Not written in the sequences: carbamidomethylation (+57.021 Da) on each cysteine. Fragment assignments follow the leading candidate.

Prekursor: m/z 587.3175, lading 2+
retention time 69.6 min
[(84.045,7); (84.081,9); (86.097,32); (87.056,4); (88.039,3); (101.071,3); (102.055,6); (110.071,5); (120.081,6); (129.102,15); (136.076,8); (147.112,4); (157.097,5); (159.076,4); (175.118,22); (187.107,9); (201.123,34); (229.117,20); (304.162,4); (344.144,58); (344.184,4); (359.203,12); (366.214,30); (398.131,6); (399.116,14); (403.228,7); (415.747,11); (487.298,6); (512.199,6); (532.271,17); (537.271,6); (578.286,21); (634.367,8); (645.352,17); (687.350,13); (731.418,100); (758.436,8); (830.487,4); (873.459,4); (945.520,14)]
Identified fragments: {"y1": 175.118, "y3": 359.203, "y4": 487.298, "y5": 634.367, "y6": 731.418, "y6++": 366.214, "y7": 830.487, "y7++": 415.747, "y8": 945.520, "b2": 229.117, "b3": 344.144, "a1": 88.039, "a2": 201.123, "imm(K-NH3)": 84.081, "imm(L/I)": 86.097, "imm(F)": 120.081}
Assignment: DIDVPFKPSR
ID confidence: near certain, 99%
Molecular formula: C53H84N14O16
Monoisotopic mass: 1172.6190 Da
Bond coverage: 7 of 9
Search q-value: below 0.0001
Protein match: Aconitate hydratase (BATR1942_07030, A0ABM5LX00)
Taxon: Bacillus atrophaeus
Precursor neutral mass: 1172.620 Da
Apparently also in the isolation window: QGDDLLEVER [z=2] - y2 304.162, y3 403.228, y4 532.271, y5 645.352, y6 758.436

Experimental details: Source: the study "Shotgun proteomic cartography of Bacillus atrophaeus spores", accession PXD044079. Derived from Bacillus atrophaeus ATCC 9372. Recorded for this sample: strain: ATCC 9372; material: spores; extract: SDS-PAGE single band, trypsin digest. Peptides were generated by digestion with trypsin. Data acquired on Q Exactive HF.